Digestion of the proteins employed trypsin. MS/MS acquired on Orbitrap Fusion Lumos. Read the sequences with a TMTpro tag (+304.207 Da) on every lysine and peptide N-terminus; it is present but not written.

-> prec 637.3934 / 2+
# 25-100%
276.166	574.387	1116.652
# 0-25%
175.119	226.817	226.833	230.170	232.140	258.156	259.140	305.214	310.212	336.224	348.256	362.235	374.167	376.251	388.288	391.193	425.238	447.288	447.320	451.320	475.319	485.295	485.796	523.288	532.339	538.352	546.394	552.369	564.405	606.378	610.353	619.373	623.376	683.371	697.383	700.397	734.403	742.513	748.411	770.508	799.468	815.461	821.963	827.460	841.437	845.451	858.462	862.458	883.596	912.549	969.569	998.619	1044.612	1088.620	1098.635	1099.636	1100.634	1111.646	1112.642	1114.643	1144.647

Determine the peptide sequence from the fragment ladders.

Precursor m/z 637.3934 at 2+ works out to 1272.772 Da neutral mass.

y series, C-terminal residue first, counted from water plus a proton (19.018):
y1 175.119: +156.101 = R
y2 276.166: +101.047 = T
y3 391.193: +115.027 = D
y(n) 700.397: +309.204 = a gap (residues unknown)
y(n) 799.468: +99.071 = V
y(n) 912.549: +113.081 = L/I
Step from the last y ion to MH+: 361.23 = G with the terminal +304.21

From a start of one proton (1.007), the b ions read from the N-terminal end:
b1 362.235: +361.228 = G with the terminal +304.21
b2 475.319: +113.084 = L/I
b3 574.387: +99.068 = V
b5 770.508: +196.121 = a gap that fits P + V (order open)
b6 883.596: +113.088 = L/I
b7 998.619: +115.023 = D
From the final b ion to the whole peptide (MH+ minus water): 257.15 = a gap that fits R + T (order open)

Together the steps give GLV{196.121}LDTR, with each open stretch written as its mass. Any L could be I.

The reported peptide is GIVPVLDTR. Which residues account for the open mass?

- PV: calculated 196.121, observed 196.121
The peptide's calculated mass is 1272.773 Da.

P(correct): 0.99
Peak annotations:
ion	m/z
y_2	276.166
b_3	574.387
b_2	475.319
b_7	998.619
whole tag	305.214
y_6	700.397
b_5	770.508
y_1	175.119
b_1	362.235
int. PVLD	425.238
y_6-NH3	683.371
a_3	546.394
y_2-NH3	259.140
y_7	799.468
a_2	447.320
b_6	883.596
y_2-H2O	258.156
y_8	912.549
y_3	391.193
int. IVP	310.212
y_3-NH3	374.167
a_5	742.513